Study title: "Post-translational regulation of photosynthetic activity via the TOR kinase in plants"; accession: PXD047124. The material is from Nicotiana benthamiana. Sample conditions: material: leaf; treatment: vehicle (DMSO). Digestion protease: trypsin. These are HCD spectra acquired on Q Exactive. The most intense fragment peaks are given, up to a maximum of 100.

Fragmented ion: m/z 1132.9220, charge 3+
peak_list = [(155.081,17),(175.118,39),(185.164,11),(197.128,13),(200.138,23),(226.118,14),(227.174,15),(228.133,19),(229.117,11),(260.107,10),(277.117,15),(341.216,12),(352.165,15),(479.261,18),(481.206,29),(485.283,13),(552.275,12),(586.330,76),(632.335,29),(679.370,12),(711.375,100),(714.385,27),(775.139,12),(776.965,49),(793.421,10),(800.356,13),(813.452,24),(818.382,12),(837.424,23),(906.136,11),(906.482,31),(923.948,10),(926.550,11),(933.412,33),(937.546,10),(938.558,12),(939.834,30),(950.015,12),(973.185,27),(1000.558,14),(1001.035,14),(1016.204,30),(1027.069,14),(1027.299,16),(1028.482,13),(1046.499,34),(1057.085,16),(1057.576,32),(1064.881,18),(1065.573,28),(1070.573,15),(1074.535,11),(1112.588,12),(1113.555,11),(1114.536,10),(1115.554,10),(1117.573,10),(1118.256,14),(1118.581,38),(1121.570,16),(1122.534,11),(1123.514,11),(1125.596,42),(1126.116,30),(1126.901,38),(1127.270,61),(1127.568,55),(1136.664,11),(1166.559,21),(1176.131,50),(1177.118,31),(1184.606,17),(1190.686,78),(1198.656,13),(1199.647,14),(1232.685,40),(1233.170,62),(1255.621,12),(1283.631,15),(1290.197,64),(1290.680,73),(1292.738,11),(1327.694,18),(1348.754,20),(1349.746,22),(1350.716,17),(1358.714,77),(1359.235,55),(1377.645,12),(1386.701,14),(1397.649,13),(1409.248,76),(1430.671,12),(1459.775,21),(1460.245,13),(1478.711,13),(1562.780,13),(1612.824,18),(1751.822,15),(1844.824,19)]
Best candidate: GFFEVTHDITHLTC(+57.02)ADFLRAPGVQTPVIVR (prob. 99%)
Chemical formula: C154H238N42O43S | Precursor mass error: -0.2 ppm | Explained intensity: 30% | Backbone bonds with an ion: 15 of 29 | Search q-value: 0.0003 | Neutral mass: 3395.744 Da | Order not shown by the fragments: G1-F3, C14-D16, F17-R19, P21-V29
Annotated peaks: 175.118 [y1] | 1136.664 [y11] | 776.965 [y14^2+] | 950.015 [y17^2+] | 1000.558 [y18^2+] | 1057.085 [y19^2+] | 1125.596 [y20^2+] | 1176.131 [y21^2+] | 1232.685 [y22^2+] | 1290.197 [y23^2+] | 1358.714 [y24^2+] | 1409.248 [y25^2+] | 352.165 [b3] | 481.206 [b4] | 818.382 [b7] | 933.412 [b8] | 1046.499 [b9] | 1844.824 [b16] | 1166.559 [b20^2+] | 1028.482 [b9-18] | 1122.534 [b19-17^2+] | 1126.901 [parent-18^3+] | 226.118 [int(APG)]